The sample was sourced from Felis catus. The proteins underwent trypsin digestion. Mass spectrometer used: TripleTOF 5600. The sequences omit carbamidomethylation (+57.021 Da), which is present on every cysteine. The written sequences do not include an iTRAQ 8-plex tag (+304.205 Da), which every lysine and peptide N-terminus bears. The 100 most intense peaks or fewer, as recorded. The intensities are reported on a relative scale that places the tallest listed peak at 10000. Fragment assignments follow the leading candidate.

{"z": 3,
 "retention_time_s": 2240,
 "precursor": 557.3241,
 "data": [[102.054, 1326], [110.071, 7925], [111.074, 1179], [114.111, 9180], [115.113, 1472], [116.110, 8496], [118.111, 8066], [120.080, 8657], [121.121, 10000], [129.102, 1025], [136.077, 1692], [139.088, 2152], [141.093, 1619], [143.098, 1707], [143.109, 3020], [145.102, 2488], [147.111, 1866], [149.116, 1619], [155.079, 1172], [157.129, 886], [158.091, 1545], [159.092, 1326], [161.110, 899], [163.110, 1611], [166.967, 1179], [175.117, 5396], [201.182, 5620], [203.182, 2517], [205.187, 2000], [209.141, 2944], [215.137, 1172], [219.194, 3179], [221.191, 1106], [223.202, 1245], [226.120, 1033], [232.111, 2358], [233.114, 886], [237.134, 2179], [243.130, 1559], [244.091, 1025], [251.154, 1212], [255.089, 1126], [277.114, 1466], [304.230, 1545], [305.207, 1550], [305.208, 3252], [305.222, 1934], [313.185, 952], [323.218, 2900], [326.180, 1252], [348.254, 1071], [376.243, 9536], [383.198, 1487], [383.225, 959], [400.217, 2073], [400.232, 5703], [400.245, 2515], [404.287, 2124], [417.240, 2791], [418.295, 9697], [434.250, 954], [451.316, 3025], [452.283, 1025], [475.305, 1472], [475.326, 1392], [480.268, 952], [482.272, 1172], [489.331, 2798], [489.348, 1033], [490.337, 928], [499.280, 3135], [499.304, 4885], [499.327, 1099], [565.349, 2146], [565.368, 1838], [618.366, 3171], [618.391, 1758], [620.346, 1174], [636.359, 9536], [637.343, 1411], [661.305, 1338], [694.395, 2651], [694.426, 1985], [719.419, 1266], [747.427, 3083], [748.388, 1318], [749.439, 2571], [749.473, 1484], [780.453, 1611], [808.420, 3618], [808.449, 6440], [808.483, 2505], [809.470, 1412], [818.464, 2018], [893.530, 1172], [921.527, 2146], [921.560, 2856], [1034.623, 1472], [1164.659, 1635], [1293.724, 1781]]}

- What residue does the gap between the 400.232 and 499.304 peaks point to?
  The two peaks differ by 99.072; this matches valine (V), residue mass 99.068.

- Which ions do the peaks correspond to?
  Imm-E (102.054) | Imm-H (110.071) | Imm-H isotope (111.074) | tag reporter (114.111) | tag reporter (115.113) | tag reporter (116.110) | tag reporter (118.111) | tag reporter (121.121) | y1-NH3 (158.091) | y1 (175.117) | internal-GPA (226.120) | y3-NH3 (326.180) | y4-NH3 (383.198) | y4 (400.232) | b1 (418.295) | y9-NH3++ (480.268) | y5-NH3 (482.272) | y5 (499.304) | b2 (565.368) | y6 (636.359) | b3 (694.395) | y7 (749.439) | a4 (780.453) | b4 (808.449) | b5 (921.527) | b6 (1034.623)

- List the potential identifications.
  LFENLLHVGPAR
Match confidence: 0.99

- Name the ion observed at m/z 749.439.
  m/z: 749.439 | Ion: y7 | Description: the last 7 residues (LHVGPAR), charge 1+